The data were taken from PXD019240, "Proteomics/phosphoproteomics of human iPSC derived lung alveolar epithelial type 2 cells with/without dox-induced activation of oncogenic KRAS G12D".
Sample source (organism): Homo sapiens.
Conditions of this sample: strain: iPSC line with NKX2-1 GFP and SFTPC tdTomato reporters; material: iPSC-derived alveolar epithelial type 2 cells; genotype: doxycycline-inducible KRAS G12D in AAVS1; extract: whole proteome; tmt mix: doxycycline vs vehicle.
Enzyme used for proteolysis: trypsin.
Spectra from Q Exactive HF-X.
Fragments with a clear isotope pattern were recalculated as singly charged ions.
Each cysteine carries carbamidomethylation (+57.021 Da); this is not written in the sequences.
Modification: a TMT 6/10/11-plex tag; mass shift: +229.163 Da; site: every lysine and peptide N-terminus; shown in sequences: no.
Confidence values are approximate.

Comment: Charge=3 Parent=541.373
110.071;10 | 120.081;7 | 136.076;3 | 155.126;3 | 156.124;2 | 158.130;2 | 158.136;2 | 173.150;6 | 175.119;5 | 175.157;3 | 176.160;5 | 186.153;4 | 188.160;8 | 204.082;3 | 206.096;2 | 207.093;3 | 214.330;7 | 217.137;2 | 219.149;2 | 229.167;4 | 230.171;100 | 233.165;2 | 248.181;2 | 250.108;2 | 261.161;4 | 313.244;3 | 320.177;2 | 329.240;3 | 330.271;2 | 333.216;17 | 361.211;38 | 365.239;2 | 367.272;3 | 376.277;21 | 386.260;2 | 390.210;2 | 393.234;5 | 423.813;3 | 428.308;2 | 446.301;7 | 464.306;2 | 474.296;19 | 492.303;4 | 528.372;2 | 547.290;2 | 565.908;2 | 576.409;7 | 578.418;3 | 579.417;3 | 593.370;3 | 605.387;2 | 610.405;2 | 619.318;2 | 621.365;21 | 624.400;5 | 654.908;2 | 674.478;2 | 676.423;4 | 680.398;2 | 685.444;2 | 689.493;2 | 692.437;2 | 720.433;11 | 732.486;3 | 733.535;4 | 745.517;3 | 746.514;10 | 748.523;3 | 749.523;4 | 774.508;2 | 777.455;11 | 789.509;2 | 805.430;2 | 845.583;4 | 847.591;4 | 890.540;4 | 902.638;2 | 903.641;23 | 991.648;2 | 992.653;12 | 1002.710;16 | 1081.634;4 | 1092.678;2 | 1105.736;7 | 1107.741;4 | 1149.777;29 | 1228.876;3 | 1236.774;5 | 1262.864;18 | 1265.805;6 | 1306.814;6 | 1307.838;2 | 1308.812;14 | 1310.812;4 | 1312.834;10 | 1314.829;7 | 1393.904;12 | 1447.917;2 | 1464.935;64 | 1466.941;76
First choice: YVLALVKK picked at isotope +1, probability 85%
Modifications: only the fixed ones
Matched intensity: 22%
Backbone bonds with an ion: 7 of 7
Neutral mass: 1621.097 Da (M+1 peak)
Matched peaks: 376.277 is y1, 733.535 is y2, 367.272 is y2 2+, 1228.876 is y7, 393.234 is b1, 492.303 is b2, 605.387 is b3, 676.423 is b4, 789.509 is b5, 474.296 is b2-H2O, 365.239 is a1, 464.306 is a2, 136.076 is imm Y, 230.171 is whole tag